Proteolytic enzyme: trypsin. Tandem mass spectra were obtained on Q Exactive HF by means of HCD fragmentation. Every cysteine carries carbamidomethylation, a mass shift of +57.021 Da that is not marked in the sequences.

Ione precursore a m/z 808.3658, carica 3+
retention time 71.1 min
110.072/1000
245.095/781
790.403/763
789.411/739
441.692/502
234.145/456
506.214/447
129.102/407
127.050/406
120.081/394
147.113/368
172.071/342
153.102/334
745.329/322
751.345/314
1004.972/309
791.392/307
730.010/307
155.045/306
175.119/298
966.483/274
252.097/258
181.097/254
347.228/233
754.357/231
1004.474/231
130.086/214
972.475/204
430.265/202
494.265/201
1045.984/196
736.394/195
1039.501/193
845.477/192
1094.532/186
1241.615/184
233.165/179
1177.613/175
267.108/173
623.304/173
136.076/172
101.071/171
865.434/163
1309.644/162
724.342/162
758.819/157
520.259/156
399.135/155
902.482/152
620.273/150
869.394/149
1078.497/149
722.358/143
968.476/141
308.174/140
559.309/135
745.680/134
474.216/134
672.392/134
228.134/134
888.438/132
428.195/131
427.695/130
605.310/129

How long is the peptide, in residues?
Residue count: 21.

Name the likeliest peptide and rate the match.
GNPM(ox)SEQGVHEFQTEIEM(ox)LSK (high)

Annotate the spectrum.
110.072	immonium H
234.145	y2
129.102	y1-H2O
120.081	immonium F
147.113	y1
172.071	b2
751.345	y19³⁺
1004.972	y17²⁺ 13C
155.045	b2-NH3
966.483	y8
252.097	b3-NH3
347.228	y3
754.357	y12²⁺
1004.474	y17²⁺
130.086	y1-NH3
972.475	y17-CH4SO²⁺
430.265	y4-CH4SO
494.265	y4
736.394	y6
1094.532	y9
1241.615	y10
1177.613	y10-CH4SO
623.304	y5
101.071	immonium Q
865.434	y7
399.135	b4-NH3
902.482	y8-CH4SO
722.358	y12-CH4SO²⁺
559.309	y5-CH4SO
672.392	y6-CH4SO